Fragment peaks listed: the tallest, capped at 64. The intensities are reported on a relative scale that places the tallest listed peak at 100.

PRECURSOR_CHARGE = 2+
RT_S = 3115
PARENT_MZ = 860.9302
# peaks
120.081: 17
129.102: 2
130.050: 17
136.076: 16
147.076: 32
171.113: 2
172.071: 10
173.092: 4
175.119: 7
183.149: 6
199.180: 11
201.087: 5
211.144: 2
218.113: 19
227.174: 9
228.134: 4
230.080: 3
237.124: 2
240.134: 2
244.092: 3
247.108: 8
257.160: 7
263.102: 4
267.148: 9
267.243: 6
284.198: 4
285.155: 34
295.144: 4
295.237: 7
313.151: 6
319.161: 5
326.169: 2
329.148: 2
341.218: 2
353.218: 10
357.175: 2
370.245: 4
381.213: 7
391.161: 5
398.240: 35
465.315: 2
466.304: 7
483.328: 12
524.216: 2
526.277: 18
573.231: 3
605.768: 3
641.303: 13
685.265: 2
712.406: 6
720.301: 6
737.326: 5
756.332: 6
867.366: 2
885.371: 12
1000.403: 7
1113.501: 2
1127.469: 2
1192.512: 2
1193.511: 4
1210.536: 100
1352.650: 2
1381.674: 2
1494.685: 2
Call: LLNGIPIDEDDFFGR
Match probability: 0.99
Lower-ranked matches: nothing close
PTMs: none; Elemental formula: C78H117N19O25; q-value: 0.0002; Measured neutral mass: 1719.846 Da
Matched peaks:
| m/z | ion |
|---|---|
| 120.08 | immonium F |
| 171.11 | GI internal |
| 172.07 | NG internal |
| 175.12 | y1 |
| 183.15 | IP-CO internal |
| 199.18 | a2 |
| 211.14 | IP internal |
| 227.17 | b2 |
| 228.13 | LN internal |
| 263.10 | DF internal |
| 267.15 | FF-CO internal |
| 285.16 | LNG internal |
| 295.14 | FF internal |
| 326.17 | PID internal |
| 341.22 | b3 |
| 370.25 | a4 |
| 381.21 | b4-NH3 |
| 398.24 | b4 |
| 526.28 | y4 |
| 605.77 | y10^2+ |
| 641.30 | y5 |
| 685.27 | PIDEDD internal |
| 756.33 | y6 |
| 867.37 | y7-H2O |
| 885.37 | y7 |
| 1000.40 | y8 |
| 1193.51 | y10-NH3 |
| 1210.54 | y10 |
| 1494.69 | y13 |

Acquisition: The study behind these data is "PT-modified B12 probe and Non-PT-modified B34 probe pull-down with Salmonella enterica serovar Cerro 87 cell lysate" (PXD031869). This sample is of Salmonella enterica subsp. enterica serovar Cerro origin. Experimental condition: strain: Cerro 87; material: cell lysate pull-down; medium: LB; treatment: PT-modified DNA probe B12 pull-down. Protease for the digest: trypsin. Spectra were acquired on Q Exactive.